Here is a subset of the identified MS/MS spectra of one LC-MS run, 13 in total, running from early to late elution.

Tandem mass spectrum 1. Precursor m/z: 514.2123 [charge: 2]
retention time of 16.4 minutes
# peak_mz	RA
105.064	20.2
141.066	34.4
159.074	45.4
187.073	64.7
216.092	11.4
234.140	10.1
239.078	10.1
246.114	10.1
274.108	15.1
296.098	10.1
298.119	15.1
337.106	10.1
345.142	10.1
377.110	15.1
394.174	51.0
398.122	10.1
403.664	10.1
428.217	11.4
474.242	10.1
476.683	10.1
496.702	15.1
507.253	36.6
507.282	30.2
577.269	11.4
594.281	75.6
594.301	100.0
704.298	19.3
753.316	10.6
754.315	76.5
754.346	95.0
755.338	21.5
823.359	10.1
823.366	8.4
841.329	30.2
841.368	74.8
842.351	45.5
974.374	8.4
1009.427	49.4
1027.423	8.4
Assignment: GESC[+57.0215]SLC[+57.0215]SK
How sure: 99%
Formula: C38H66N12O17S2
Error: -1.0 ppm
Explained intensity: 45%
Protein match: GLIPR1L1 isoform 4 (GLIPR1L1, A0A6D2WJT7)
Observed mass: 1026.410 Da
Stretches of unproven order: G1-E2, C7-K9
Assigned peaks:
mz,ion
159.07,a2
187.07,b2
246.11,a3
274.11,b3
394.17,y3
507.25,y4
577.27,y5-17
594.30,y5
754.32,y6
823.36,y7-18
841.37,y7
1027.42,parent

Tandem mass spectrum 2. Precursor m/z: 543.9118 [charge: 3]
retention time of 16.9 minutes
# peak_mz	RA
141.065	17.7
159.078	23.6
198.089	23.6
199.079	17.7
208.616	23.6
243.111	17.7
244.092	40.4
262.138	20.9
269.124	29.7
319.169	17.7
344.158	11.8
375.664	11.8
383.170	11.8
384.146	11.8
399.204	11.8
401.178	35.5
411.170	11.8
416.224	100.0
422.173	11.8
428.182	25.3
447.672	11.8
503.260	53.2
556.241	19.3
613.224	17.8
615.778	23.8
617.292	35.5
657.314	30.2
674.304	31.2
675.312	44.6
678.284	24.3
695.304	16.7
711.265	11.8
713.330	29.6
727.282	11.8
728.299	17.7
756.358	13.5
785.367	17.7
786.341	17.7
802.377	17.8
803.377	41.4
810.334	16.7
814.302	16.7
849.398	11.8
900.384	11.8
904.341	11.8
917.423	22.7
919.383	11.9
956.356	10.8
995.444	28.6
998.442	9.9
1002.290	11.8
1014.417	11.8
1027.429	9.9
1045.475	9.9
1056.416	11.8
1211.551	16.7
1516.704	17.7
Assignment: GTQNPSQDQGNSPSGR
How sure: 99%
Formula: C62H100N24O28
Error: -0.2 ppm
Explained intensity: 50%
Protein match: Semenogelin-2 (SEMG2, P0C7A5)
Observed mass: 1628.714 Da
Stretches of unproven order: G1-T2, Q3-N4, P5-S6, Q9-G10, S14-R16
Assigned peaks:
mz,ion
141.07,b2-18
159.08,b2
208.62,y4^2+
243.11,int(QN)
244.09,int(QD)
269.12,b3-18
319.17,y3
344.16,int(TQN)
383.17,b4-18
384.15,b4-17
399.20,y4-17
401.18,b4
416.22,y4
503.26,y5
617.29,y6
695.30,b7-18
713.33,b7
785.37,y8-17
802.38,y8
810.33,b8-18
900.38,y9-17
917.42,y9
1045.48,y10
1211.55,y12-18

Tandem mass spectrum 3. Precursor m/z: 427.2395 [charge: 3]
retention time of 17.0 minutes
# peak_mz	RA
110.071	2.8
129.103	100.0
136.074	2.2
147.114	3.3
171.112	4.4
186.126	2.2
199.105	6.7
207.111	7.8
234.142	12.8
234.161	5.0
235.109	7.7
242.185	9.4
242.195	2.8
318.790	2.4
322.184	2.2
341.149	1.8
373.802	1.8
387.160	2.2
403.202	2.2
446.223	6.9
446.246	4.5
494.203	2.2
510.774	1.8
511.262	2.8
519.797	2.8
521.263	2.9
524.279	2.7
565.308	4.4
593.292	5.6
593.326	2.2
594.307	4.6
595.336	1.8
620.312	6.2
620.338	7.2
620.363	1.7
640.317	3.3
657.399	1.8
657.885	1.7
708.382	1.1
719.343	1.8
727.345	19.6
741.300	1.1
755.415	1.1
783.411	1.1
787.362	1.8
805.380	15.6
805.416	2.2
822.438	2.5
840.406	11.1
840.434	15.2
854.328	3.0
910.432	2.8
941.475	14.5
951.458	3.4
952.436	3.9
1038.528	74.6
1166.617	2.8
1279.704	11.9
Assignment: IKPTISGHPDSK
How sure: 99%
Formula: C56H94N16O18
Error: +2.7 ppm
Explained intensity: 64%
Observed mass: 1278.697 Da
Stretches of unproven order: G7-H8, P9-D10
Assigned peaks:
mz,ion
110.07,Imm-H
129.10,y1-18
147.11,y1
234.14,y2
242.19,b2
446.22,y4
511.26,y10-17^2+
640.32,y6
727.35,y7
840.43,y8
941.48,y9
1038.53,y10
1166.62,y11
1279.70,parent

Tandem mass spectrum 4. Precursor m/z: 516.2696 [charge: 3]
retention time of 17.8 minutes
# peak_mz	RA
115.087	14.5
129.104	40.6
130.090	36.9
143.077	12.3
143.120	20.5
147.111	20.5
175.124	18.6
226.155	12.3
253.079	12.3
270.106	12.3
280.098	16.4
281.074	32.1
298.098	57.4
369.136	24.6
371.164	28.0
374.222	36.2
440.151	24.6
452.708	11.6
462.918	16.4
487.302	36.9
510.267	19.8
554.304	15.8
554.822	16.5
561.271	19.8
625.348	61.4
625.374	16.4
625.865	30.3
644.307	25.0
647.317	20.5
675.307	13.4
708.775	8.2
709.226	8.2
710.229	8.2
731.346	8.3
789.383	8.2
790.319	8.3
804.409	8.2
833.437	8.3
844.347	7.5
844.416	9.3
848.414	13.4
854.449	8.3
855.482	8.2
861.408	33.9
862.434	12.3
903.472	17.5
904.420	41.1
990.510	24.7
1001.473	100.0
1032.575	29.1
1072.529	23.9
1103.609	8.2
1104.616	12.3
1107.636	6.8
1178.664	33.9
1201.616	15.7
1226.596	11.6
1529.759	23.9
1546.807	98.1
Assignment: C[+57.0215]HAAPRPNPAQSLK
How sure: 99%
Formula: C65H107N23O19S
Error: +2.3 ppm
Explained intensity: 38%
Protein match: Sperm acrosome developmental regulator (SPACDR, H2QV28)
Observed mass: 1545.787 Da
Stretches of unproven order: C1-H2, P5-N8, Q11-S12
Assigned peaks:
mz,ion
129.10,y1-18
147.11,y1
270.11,a2
298.10,b2
369.14,b3
452.71,b8^2+
510.27,parent-18^3+
625.35,y12^2+
625.37,y6-18
644.31,b12^2+
675.31,b6-18
904.42,b8
1001.47,b9
1072.53,b10
1107.64,y10
1178.66,y11

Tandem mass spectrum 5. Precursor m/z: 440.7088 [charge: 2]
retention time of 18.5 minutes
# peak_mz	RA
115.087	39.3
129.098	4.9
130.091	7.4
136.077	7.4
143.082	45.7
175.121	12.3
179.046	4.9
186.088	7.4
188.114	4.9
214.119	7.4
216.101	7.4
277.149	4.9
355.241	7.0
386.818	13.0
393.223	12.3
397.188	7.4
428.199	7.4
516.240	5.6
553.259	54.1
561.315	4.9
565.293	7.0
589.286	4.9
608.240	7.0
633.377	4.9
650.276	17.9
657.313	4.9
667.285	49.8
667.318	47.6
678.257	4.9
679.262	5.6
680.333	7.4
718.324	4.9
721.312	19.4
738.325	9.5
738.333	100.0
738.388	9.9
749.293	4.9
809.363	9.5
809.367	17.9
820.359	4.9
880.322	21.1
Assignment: AAANC[+57.0215]FAR
How sure: 99%
Formula: C36H57N13O11S
Error: +1.1 ppm
Explained intensity: 61%
Protein match: Phospholipase A2 (PLA2G2A, A0A6D2WHA9)
Observed mass: 879.403 Da
Stretches of unproven order: F6-A7
Assigned peaks:
mz,ion
115.09,a2
143.08,b2
175.12,y1
186.09,int(AN)
214.12,b3
393.22,y3
553.26,y4
650.28,y5-17
667.29,y5
721.31,y6-17
738.33,y6
809.37,y7

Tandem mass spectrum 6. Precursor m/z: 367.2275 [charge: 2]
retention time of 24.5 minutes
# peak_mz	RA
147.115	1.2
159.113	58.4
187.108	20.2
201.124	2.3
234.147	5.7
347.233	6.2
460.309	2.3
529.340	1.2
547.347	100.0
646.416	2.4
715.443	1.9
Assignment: SVSLLSK
How sure: 98%
Formula: C32H60N8O11
Error: +3.1 ppm
Explained intensity: 99%
Observed mass: 732.440 Da
Stretches of unproven order: none
Assigned peaks:
mz,ion
147.12,y1
159.11,a2
187.11,b2
201.12,int(SL)
234.15,y2
347.23,y3
460.31,y4
529.34,y5-18
547.35,y5
646.42,y6

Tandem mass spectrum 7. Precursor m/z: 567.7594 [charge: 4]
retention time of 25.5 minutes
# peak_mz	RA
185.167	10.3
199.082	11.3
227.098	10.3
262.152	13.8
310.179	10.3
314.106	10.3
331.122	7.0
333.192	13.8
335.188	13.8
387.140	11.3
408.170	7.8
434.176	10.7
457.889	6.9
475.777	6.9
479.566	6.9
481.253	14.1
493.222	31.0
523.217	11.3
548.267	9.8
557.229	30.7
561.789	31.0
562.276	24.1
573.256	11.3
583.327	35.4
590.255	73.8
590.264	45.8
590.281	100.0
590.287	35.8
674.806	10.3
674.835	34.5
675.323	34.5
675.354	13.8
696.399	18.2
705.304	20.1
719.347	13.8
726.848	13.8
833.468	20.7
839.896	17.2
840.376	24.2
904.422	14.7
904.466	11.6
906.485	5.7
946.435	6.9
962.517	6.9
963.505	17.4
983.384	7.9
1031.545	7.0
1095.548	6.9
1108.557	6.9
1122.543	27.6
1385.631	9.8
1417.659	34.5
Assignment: SLRPEIHEC[+57.0215]PESQDPC[+57.0215]ASR
How sure: 99%
Formula: C91H146N30O34S2
Error: +1.1 ppm
Explained intensity: 32%
Observed mass: 2267.008 Da
Stretches of unproven order: S1-E5, P10-E11, S12-Q13, S18-R19
Assigned peaks:
mz,ion
262.15,y2
333.19,y3
408.17,y7-18^2+
493.22,y4
573.26,y5-17
583.33,b5
590.26,y5
674.81,b11^2+
696.40,b6
705.30,y6
833.47,b7
839.90,b14^2+
962.52,b8
1122.54,b9
1417.66,b12-18

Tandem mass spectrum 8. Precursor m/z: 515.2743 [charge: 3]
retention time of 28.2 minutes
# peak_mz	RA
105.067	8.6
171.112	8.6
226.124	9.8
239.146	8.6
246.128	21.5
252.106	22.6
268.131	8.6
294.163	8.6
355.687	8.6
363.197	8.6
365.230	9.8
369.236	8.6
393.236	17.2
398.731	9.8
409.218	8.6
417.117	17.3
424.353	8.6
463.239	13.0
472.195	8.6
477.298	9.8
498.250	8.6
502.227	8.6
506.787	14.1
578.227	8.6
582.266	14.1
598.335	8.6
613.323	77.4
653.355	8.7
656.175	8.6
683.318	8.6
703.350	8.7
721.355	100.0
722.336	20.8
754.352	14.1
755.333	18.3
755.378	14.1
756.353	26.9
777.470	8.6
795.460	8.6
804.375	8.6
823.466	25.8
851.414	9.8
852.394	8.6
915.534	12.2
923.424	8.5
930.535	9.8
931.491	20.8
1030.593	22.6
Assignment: RHVYGPLPQSFDK
How sure: 90%
Formula: C71H106N20O19
Error: +4.4 ppm
Explained intensity: 39%
Protein match: Cytochrome c oxidase subunit 4 isoform 1, mitochondrial (COX4I1, O46579)
Observed mass: 1542.801 Da
Stretches of unproven order: Y4-G5, P8-K13
Assigned peaks:
mz,ion
294.16,b2
355.69,b6^2+
393.24,b3
463.24,y12^3+
613.32,b5
703.35,y6-18
721.36,y6
795.46,a7
823.47,b7
931.49,y8

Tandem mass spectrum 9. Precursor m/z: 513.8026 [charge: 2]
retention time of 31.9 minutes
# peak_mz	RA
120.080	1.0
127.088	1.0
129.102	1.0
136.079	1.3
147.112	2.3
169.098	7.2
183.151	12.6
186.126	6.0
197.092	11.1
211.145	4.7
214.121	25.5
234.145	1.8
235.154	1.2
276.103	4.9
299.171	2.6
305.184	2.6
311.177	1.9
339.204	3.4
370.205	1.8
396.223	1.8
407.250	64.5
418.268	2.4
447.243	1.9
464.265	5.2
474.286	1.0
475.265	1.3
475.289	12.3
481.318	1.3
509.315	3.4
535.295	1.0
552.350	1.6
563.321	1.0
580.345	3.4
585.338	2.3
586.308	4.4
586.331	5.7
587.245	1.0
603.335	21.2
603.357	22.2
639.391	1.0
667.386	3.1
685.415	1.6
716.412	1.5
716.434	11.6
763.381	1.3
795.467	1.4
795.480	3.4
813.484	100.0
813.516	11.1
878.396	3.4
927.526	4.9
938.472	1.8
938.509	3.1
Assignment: VNPIQGLASK
How sure: 99%
Formula: C45H79N13O14
Error: +3.6 ppm
Explained intensity: 78%
Observed mass: 1025.591 Da
Stretches of unproven order: none
Assigned peaks:
mz,ion
129.10,y1-18
147.11,y1
183.15,int(PI-28)
186.13,a2
197.09,b2-17
211.15,int(PI)
214.12,b2
234.15,y2
299.17,int(IQG)
305.18,y3
311.18,b3
339.20,int(PIQ)
396.22,int(PIQG)
407.25,y8^2+
418.27,y4
464.27,y9^2+
475.29,y5
535.30,b5-17
580.35,int(PIQGLA)
585.34,y6-18
586.31,y6-17
603.34,y6
716.43,y7
795.47,y8-18
813.48,y8
927.53,y9

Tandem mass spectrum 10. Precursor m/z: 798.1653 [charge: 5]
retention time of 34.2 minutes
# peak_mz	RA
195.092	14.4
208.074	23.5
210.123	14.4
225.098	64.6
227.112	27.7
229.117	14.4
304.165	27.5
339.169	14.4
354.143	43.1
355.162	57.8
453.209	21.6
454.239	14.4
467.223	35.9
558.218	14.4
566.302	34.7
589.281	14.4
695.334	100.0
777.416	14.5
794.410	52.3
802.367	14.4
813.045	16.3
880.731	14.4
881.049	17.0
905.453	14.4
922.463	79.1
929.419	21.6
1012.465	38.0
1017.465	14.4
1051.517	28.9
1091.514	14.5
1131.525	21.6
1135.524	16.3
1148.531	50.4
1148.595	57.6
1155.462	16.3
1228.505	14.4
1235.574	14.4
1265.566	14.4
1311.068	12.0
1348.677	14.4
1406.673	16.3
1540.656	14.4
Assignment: SHEVYGQQLHGQEQGHHDQEEQGLSPEQVEVYER
How sure: 90%
Formula: C168H248N52O62
Error: +1.2 ppm
Explained intensity: 61%
Protein match: Protamine-2 (PRM2, P35301)
Observed mass: 3985.790 Da
Stretches of unproven order: S1-H2, Y5-Q8, L9-G23, S25-P26, E33-R34
Assigned peaks:
mz,ion
225.10,b2
227.11,b4^2+
304.17,y2
339.17,y5-18^2+
354.14,b3
355.16,int(PEQ)
453.21,b4
467.22,y3
566.30,y4
695.33,y5
794.41,y6
802.37,b14-18^2+
905.45,y7-17
922.46,y7
929.42,b8
1051.52,y8
1131.53,y9-17
1235.57,y10
1311.07,b23-18^2+
1348.68,y11

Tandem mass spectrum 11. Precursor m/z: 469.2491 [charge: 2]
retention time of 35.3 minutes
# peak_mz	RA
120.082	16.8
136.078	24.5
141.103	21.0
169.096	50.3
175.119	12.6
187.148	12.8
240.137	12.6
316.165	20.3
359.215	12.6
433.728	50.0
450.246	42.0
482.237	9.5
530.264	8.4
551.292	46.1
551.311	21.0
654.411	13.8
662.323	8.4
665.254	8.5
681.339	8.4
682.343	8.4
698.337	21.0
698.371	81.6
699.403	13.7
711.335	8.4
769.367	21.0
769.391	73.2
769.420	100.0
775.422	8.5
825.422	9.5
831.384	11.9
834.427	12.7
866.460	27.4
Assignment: APAFTFGAR
How sure: 99%
Formula: C44H64N12O11
Error: +2.0 ppm
Explained intensity: 58%
Observed mass: 936.484 Da
Stretches of unproven order: F6-A8
Assigned peaks:
mz,ion
120.08,Imm-F
141.10,a2
169.10,b2
175.12,y1
240.14,b3
316.17,int(PAF)
433.73,y8^2+
450.25,y4
551.29,y5
681.34,y6-17
698.37,y6
769.39,y7
866.46,y8

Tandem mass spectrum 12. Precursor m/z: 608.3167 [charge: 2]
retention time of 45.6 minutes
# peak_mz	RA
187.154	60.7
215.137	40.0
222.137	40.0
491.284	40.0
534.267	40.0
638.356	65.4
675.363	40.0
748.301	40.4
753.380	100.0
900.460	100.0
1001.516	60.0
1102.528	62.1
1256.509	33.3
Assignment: ITTFDFSGVTK
How sure: 99%
Formula: C56H86N12O18
Error: +0.4 ppm
Explained intensity: 56%
Protein match: Leucine-rich repeat-containing protein 51 (LRTOMT, K7BN53)
Observed mass: 1214.619 Da
Stretches of unproven order: S7-K11
Assigned peaks:
mz,ion
215.14,b2
491.28,y5
638.36,y6
753.38,y7
900.46,y8
1102.53,y10

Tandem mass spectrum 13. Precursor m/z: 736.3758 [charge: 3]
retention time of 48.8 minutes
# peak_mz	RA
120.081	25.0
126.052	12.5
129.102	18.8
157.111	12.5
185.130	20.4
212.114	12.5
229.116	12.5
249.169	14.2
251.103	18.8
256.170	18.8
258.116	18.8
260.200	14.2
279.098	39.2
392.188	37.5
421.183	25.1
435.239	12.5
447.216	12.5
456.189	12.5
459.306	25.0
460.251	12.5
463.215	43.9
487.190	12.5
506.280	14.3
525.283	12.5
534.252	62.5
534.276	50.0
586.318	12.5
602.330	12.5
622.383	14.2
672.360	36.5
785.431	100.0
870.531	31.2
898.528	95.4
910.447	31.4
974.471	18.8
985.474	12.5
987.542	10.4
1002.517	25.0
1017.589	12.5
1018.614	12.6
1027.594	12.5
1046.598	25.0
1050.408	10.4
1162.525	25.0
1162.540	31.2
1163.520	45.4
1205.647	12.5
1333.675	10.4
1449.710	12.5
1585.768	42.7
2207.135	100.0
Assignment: RPPSSFLLFC[+57.0215]QDHYAQLK
How sure: 99%
Formula: C101H151N27O27S
Error: +2.8 ppm
Explained intensity: 53%
Protein match: High mobility group protein B4 (CK820_G0048876, A0A2J8JC71)
Observed mass: 2206.106 Da
Stretches of unproven order: R1-S5, D12-H13, L17-K18
Assigned peaks:
mz,ion
120.08,Imm-F
129.10,y1-18
260.20,y2
459.31,y4
525.28,b5
534.28,int(LLFC[+57.0215])
672.36,b6
785.43,b7
870.53,a8
898.53,b8
910.45,b15^2+
974.47,b16^2+
985.47,y8-17
1002.52,y8
1027.59,b9-18
1162.53,y9
1205.65,b10
1333.68,b11
1585.77,b13
2207.14,parent

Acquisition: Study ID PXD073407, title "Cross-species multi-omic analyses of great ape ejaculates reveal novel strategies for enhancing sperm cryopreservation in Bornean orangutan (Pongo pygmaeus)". Organisms in this study: Pan troglodytes and Pongo pygmaeus. The sample was digested using trypsin. The instrument used was Orbitrap Fusion.